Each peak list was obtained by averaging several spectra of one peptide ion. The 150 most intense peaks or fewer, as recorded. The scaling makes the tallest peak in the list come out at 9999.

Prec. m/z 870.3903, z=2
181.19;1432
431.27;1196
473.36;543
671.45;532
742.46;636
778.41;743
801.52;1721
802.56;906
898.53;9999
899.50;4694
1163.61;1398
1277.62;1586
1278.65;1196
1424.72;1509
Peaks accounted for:
898.53 y(8)
899.50 y(8) isotope
801.52 y(7)
1277.62 y(11)
1424.72 y(12)
802.56 y(7) isotope
Best candidate: M[Oxidation]PAFDYTPPPYDGPR
How sure: probable, 90%
Modifications: oxidation on M1; Formula: C80H110N18O24S; Theoretical neutral mass: 1738.7661 Da; Share of listed intensity explained: 73%; Bond coverage: 4 of 14; Order not shown by the fragments: M1-A3, D5-T7, P9-R15

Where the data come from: In terms of species, the sample is from Zea mays. The method of fragmentation was HCD. MS2 resolution: low (0.5 m/z tolerance).